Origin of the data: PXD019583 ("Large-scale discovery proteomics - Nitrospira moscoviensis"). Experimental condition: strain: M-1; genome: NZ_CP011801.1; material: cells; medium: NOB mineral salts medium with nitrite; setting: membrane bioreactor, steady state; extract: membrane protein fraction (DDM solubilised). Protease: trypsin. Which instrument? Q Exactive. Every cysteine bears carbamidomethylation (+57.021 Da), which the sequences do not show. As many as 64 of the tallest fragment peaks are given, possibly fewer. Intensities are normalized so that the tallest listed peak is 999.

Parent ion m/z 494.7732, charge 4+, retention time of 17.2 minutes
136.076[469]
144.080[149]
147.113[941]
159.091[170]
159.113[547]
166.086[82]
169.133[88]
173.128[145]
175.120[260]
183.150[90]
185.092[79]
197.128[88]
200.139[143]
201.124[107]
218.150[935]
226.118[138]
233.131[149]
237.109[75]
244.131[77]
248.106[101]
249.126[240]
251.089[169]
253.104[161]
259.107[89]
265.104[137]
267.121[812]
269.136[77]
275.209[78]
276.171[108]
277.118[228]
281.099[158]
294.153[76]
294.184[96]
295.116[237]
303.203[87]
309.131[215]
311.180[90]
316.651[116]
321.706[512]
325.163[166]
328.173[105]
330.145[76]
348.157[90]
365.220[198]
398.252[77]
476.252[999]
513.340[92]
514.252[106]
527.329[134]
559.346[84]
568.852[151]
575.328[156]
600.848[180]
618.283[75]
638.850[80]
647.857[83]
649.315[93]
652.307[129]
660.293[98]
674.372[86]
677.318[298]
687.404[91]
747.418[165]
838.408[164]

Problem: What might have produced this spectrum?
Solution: NGRWYVM(ox)IQRPLGNKK
ID confidence: 0.99
Also possible: -

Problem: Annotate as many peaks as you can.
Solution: 147.113 is y1, 275.209 is y2, 527.329 is y9^2, 600.848 is y10^2, 328.173 is b3, 514.252 is b4, 677.318 is b5, 398.252 is y7-17^2, 568.852 is y10-64^2, 660.293 is b5-17, 136.076 is immonium Y, 159.091 is immonium W

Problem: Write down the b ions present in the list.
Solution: b3, b4 and b5.